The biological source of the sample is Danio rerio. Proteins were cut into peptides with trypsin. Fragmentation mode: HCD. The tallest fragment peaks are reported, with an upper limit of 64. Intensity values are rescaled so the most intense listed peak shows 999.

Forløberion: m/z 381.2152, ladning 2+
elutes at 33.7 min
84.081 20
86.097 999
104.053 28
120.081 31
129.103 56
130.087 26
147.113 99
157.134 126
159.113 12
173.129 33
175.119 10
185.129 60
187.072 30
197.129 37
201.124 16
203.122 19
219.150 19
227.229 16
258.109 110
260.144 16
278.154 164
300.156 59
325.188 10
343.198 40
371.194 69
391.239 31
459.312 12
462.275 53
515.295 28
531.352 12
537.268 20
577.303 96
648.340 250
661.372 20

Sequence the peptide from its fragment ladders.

Precursor m/z = 381.2152, charge = 2+, neutral mass = 760.416 Da.

y ladder (C-terminus first), start = water + proton (19.018):
y1 147.113: +128.095 = K
y2 278.154: +131.041 = M
y3 391.239: +113.085 = L/I
y4 462.275: +71.036 = A
y5 577.303: +115.028 = D
y6 648.340: +71.037 = A
From the last y ion to the whole peptide (MH+): 113.08 = L/I

b ions, from the N-terminus, starting at a proton (1.007):
b2 185.129: +184.122 = a gap that may be A + L/I (this step gives no order)
b3 300.156: +115.027 = D
b4 371.194: +71.038 = A
The gap from the last b ion to the whole peptide (MH+, less water) is 372.22, which corresponds to a stretch that the mass alone does not identify

It matches IADAIMK, which is 760.415 Da by calculation. These steps cannot tell L from I.

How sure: 99%
Annotation: y1 = 147.11; y2 = 278.15; y3 = 391.24; y4 = 462.28; y5 = 577.30; y6 = 648.34; b2 = 185.13; b3 = 300.16; b4 = 371.19; y1-H2O = 129.10; y1-NH3 = 130.09; y2-H2O = 260.14; a2 = 157.13; a4 = 343.20; internal AD = 187.07; internal ADA = 258.11; imm. K-NH3 = 84.08; imm. L/I = 86.10; imm. M = 104.05